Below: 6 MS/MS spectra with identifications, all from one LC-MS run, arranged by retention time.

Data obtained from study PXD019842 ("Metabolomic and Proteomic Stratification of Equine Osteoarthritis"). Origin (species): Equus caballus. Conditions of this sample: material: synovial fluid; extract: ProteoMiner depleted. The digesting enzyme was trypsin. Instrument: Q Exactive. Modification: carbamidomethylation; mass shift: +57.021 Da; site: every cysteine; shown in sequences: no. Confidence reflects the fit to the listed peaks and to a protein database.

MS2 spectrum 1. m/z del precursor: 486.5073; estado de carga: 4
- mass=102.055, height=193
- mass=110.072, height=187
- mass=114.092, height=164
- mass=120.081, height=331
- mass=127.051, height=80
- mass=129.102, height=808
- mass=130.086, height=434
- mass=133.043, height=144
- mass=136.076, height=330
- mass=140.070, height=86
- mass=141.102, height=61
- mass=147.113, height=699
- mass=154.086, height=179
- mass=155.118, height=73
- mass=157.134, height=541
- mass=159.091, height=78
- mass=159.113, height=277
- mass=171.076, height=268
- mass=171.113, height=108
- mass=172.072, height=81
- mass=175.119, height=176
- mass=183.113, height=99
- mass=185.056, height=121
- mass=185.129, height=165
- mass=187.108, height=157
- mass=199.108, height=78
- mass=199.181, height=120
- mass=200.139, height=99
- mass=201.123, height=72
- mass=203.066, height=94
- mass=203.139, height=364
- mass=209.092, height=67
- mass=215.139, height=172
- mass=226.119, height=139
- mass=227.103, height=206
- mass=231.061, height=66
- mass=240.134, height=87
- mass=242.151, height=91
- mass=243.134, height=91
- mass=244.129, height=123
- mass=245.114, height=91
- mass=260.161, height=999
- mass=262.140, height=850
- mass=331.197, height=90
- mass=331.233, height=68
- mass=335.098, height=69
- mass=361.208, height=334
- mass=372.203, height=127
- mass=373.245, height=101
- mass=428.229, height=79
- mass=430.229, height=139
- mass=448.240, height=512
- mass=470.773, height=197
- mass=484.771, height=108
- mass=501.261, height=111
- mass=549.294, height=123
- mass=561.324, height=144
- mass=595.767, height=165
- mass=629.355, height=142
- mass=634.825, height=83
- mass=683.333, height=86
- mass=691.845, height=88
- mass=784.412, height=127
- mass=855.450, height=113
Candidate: ALCRKPEIENGNLSVDK 99%
Elemental formula: C81H139N25O28S
Error: +3.0 ppm
Backbone bonds with an ion: 12 of 16
From protein: Sushi domain-containing protein (LOC106783161, F6YWC0)
Fragment annotation:
- mass=102.055, height=193 (immonium E)
- mass=110.072, height=187 (?)
- mass=114.092, height=164 (?)
- mass=120.081, height=331 (?)
- mass=127.051, height=80 (?)
- mass=129.102, height=808 (y1-H2O)
- mass=130.086, height=434 (y1-NH3)
- mass=133.043, height=144 (immonium C(cam))
- mass=136.076, height=330 (?)
- mass=140.070, height=86 (?)
- mass=141.102, height=61 (?)
- mass=147.113, height=699 (y1)
- mass=154.086, height=179 (?)
- mass=155.118, height=73 (?)
- mass=157.134, height=541 (a2)
- mass=159.091, height=78 (?)
- mass=159.113, height=277 (?)
- mass=171.076, height=268 (?)
- mass=171.113, height=108 (?)
- mass=172.072, height=81 (?)
- mass=175.119, height=176 (?)
- mass=183.113, height=99 (?)
- mass=185.056, height=121 (?)
- mass=185.129, height=165 (b2)
- mass=187.108, height=157 (?)
- mass=199.108, height=78 (?)
- mass=199.181, height=120 (?)
- mass=200.139, height=99 (?)
- mass=201.123, height=72 (?)
- mass=203.066, height=94 (?)
- mass=203.139, height=364 (?)
- mass=209.092, height=67 (?)
- mass=215.139, height=172 (?)
- mass=226.119, height=139 (?)
- mass=227.103, height=206 (?)
- mass=231.061, height=66 (?)
- mass=240.134, height=87 (?)
- mass=242.151, height=91 (?)
- mass=243.134, height=91 (?)
- mass=244.129, height=123 (y2-H2O)
- mass=245.114, height=91 (y2-NH3)
- mass=260.161, height=999 (?)
- mass=262.140, height=850 (y2)
- mass=331.197, height=90 (?)
- mass=331.233, height=68 (?)
- mass=335.098, height=69 (?)
- mass=361.208, height=334 (y3)
- mass=372.203, height=127 (?)
- mass=373.245, height=101 (?)
- mass=428.229, height=79 (b7(2+))
- mass=430.229, height=139 (y4-H2O)
- mass=448.240, height=512 (y4)
- mass=470.773, height=197 (?)
- mass=484.771, height=108 (b8(2+))
- mass=501.261, height=111 (b4)
- mass=549.294, height=123 (b9(2+))
- mass=561.324, height=144 (y5)
- mass=595.767, height=165 (?)
- mass=629.355, height=142 (b5)
- mass=634.825, height=83 (b11(2+))
- mass=683.333, height=86 (b12-NH3(2+))
- mass=691.845, height=88 (b12(2+))
- mass=784.412, height=127 (?)
- mass=855.450, height=113 (b7)

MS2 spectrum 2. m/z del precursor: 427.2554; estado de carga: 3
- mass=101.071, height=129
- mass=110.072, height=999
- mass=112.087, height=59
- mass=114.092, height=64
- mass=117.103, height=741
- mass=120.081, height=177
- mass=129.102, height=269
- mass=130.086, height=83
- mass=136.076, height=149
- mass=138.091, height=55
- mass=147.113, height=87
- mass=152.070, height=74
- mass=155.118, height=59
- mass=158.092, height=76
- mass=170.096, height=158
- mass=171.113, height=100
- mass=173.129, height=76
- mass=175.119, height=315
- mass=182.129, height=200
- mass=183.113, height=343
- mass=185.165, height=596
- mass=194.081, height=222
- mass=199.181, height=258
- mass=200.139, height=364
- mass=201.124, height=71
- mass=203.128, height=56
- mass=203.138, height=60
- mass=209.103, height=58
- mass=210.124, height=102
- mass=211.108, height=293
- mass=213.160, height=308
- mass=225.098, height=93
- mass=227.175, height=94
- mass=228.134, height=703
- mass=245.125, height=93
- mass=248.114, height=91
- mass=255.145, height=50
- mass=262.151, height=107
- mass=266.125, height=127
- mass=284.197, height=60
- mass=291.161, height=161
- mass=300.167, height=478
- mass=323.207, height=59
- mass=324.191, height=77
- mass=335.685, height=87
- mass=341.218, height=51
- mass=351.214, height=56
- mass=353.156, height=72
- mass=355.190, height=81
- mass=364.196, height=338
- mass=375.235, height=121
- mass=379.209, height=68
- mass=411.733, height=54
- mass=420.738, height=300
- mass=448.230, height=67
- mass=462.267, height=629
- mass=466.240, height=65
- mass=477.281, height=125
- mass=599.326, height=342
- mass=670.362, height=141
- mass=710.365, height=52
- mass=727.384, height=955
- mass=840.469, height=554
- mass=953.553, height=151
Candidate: VQVLLGAHSLSR 99%
Elemental formula: C56H98N18O16
Error: +2.8 ppm
Backbone bonds with an ion: 10 of 11
From protein: Complement factor D (A0A3Q2LBP6)
Fragment annotation:
- mass=101.071, height=129 (immonium Q)
- mass=110.072, height=999 (immonium H)
- mass=112.087, height=59 (immonium R-NH3)
- mass=114.092, height=64 (?)
- mass=117.103, height=741 (?)
- mass=120.081, height=177 (?)
- mass=129.102, height=269 (?)
- mass=130.086, height=83 (?)
- mass=136.076, height=149 (?)
- mass=138.091, height=55 (?)
- mass=147.113, height=87 (?)
- mass=152.070, height=74 (?)
- mass=155.118, height=59 (?)
- mass=158.092, height=76 (y1-NH3)
- mass=170.096, height=158 (?)
- mass=171.113, height=100 (LG internal)
- mass=173.129, height=76 (SL-CO internal)
- mass=175.119, height=315 (y1)
- mass=182.129, height=200 (?)
- mass=183.113, height=343 (SL-H2O internal)
- mass=185.165, height=596 (VL-CO internal)
- mass=194.081, height=222 (?)
- mass=199.181, height=258 (LL-CO internal)
- mass=200.139, height=364 (a2)
- mass=201.124, height=71 (SL internal)
- mass=203.128, height=56 (?)
- mass=203.138, height=60 (?)
- mass=209.103, height=58 (AH internal)
- mass=210.124, height=102 (b2-H2O)
- mass=211.108, height=293 (b2-NH3)
- mass=213.160, height=308 (VL internal)
- mass=225.098, height=93 (HS internal)
- mass=227.175, height=94 (LL internal)
- mass=228.134, height=703 (b2)
- mass=245.125, height=93 (y2-NH3)
- mass=248.114, height=91 (?)
- mass=255.145, height=50 (?)
- mass=262.151, height=107 (y2)
- mass=266.125, height=127 (GAH internal)
- mass=284.197, height=60 (LLG internal)
- mass=291.161, height=161 (y5-H2O(2+))
- mass=300.167, height=478 (y5(2+))
- mass=323.207, height=59 (?)
- mass=324.191, height=77 (?)
- mass=335.685, height=87 (y6(2+))
- mass=341.218, height=51 (QVL internal)
- mass=351.214, height=56 (?)
- mass=353.156, height=72 (GAHS internal)
- mass=355.190, height=81 (y7-H2O(2+))
- mass=364.196, height=338 (y7(2+))
- mass=375.235, height=121 (y3)
- mass=379.209, height=68 (LGAH internal)
- mass=411.733, height=54 (y8-H2O(2+))
- mass=420.738, height=300 (y8(2+))
- mass=448.230, height=67 (?)
- mass=462.267, height=629 (y4)
- mass=466.240, height=65 (?)
- mass=477.281, height=125 (y9(2+))
- mass=599.326, height=342 (y5)
- mass=670.362, height=141 (y6)
- mass=710.365, height=52 (y7-NH3)
- mass=727.384, height=955 (y7)
- mass=840.469, height=554 (y8)
- mass=953.553, height=151 (y9)

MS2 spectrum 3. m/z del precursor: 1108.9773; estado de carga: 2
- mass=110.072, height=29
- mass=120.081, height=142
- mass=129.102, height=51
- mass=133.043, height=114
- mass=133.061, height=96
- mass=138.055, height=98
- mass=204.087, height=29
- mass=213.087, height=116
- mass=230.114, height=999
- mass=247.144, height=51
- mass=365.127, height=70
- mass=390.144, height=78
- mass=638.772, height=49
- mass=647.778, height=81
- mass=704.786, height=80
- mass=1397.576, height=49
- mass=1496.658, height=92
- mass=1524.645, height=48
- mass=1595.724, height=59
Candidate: QCRDLGSFSENMVVFGCPN 90%
Elemental formula: C92H141N27O31S3
Error: -2.2 ppm
Backbone bonds with an ion: 5 of 18
From protein: Complement C3 (C3, F7BTW7)
Fragment annotation:
- mass=110.072, height=29 (?)
- mass=120.081, height=142 (immonium F)
- mass=129.102, height=51 (?)
- mass=133.043, height=114 (immonium C(cam))
- mass=133.061, height=96 (y1)
- mass=138.055, height=98 (?)
- mass=204.087, height=29 (?)
- mass=213.087, height=116 (y2-NH3)
- mass=230.114, height=999 (y2)
- mass=247.144, height=51 (VF internal)
- mass=365.127, height=70 (FGC internal)
- mass=390.144, height=78 (y3)
- mass=638.772, height=49 (b11-H2O(2+))
- mass=647.778, height=81 (b11(2+))
- mass=704.786, height=80 (b12-NH3(2+))
- mass=1397.576, height=49 (?)
- mass=1496.658, height=92 (a13)
- mass=1524.645, height=48 (b13)
- mass=1595.724, height=59 (?)

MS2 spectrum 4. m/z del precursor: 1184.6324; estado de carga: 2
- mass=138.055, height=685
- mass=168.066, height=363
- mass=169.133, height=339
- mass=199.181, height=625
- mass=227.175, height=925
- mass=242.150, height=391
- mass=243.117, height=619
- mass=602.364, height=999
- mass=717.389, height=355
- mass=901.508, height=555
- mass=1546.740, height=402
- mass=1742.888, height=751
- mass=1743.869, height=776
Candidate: ILLQGTPVAQMAEDAIDGERLK 90%
Elemental formula: C102H174N28O34S
Error: +1.5 ppm
Backbone bonds with an ion: 6 of 21
From protein: Complement C3 (C3, A0A9L0RG95)
Fragment annotation:
- mass=138.055, height=685 (?)
- mass=168.066, height=363 (?)
- mass=169.133, height=339 (?)
- mass=199.181, height=625 (a2)
- mass=227.175, height=925 (b2)
- mass=242.150, height=391 (LQ internal)
- mass=243.117, height=619 (?)
- mass=602.364, height=999 (y5)
- mass=717.389, height=355 (y6)
- mass=901.508, height=555 (y8)
- mass=1546.740, height=402 (y14)
- mass=1742.888, height=751 (y16)
- mass=1743.869, height=776 (?)

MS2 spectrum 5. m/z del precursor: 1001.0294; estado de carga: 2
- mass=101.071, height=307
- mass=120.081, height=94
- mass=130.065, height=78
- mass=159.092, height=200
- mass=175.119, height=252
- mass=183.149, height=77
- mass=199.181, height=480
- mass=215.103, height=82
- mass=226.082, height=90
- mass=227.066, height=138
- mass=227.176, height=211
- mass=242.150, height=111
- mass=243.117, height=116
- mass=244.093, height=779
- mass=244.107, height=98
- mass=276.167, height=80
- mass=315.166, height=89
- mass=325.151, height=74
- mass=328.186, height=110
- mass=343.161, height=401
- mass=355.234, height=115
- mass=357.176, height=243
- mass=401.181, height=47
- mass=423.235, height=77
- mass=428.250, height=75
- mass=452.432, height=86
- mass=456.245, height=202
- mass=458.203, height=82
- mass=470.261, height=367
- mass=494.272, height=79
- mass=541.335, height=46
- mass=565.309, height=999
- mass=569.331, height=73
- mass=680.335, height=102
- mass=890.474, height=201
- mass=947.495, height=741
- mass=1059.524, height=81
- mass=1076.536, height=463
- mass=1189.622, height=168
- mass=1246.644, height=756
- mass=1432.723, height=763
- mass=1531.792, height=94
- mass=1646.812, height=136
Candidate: LIQDVWGIEGPIDAAFTR 99%
Elemental formula: C92H141N23O27
Error: +3.8 ppm
Backbone bonds with an ion: 15 of 17
From protein: Vitronectin (VTN, F6V881)
Fragment annotation:
- mass=101.071, height=307 (immonium Q)
- mass=120.081, height=94 (immonium F)
- mass=130.065, height=78 (?)
- mass=159.092, height=200 (immonium W)
- mass=175.119, height=252 (y1)
- mass=183.149, height=77 (?)
- mass=199.181, height=480 (a2)
- mass=215.103, height=82 (DV internal)
- mass=226.082, height=90 (?)
- mass=227.066, height=138 (?)
- mass=227.176, height=211 (b2)
- mass=242.150, height=111 (IQ internal)
- mass=243.117, height=116 (?)
- mass=244.093, height=779 (QD internal)
- mass=244.107, height=98 (WG internal)
- mass=276.167, height=80 (y2)
- mass=315.166, height=89 (?)
- mass=325.151, height=74 (?)
- mass=328.186, height=110 (?)
- mass=343.161, height=401 (QDV internal)
- mass=355.234, height=115 (b3)
- mass=357.176, height=243 (IQD internal)
- mass=401.181, height=47 (DVW internal)
- mass=423.235, height=77 (y3)
- mass=428.250, height=75 (?)
- mass=452.432, height=86 (?)
- mass=456.245, height=202 (IQDV internal)
- mass=458.203, height=82 (DVWG internal)
- mass=470.261, height=367 (b4)
- mass=494.272, height=79 (y4)
- mass=541.335, height=46 (a5)
- mass=565.309, height=999 (y5)
- mass=569.331, height=73 (b5)
- mass=680.335, height=102 (y6)
- mass=890.474, height=201 (y8)
- mass=947.495, height=741 (y9)
- mass=1059.524, height=81 (?)
- mass=1076.536, height=463 (y10)
- mass=1189.622, height=168 (y11)
- mass=1246.644, height=756 (y12)
- mass=1432.723, height=763 (y13)
- mass=1531.792, height=94 (y14)
- mass=1646.812, height=136 (y15)

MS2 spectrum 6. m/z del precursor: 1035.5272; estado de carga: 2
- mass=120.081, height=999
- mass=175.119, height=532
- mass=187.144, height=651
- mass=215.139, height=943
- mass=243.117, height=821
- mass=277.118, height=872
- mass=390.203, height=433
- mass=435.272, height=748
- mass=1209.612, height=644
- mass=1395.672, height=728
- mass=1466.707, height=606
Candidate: TLFELAADSDVSTAVDLFR 90%
Elemental formula: C92H144N22O32
Error: +3.9 ppm
Backbone bonds with an ion: 6 of 18
From protein: Transforming growth factor-beta-induced protein ig-h3 (TGFBI, F6UMQ4)
Fragment annotation:
- mass=120.081, height=999 (immonium F)
- mass=175.119, height=532 (y1)
- mass=187.144, height=651 (a2)
- mass=215.139, height=943 (b2)
- mass=243.117, height=821 (?)
- mass=277.118, height=872 (FE internal)
- mass=390.203, height=433 (LFE internal)
- mass=435.272, height=748 (y3)
- mass=1209.612, height=644 (y11)
- mass=1395.672, height=728 (y13)
- mass=1466.707, height=606 (y14)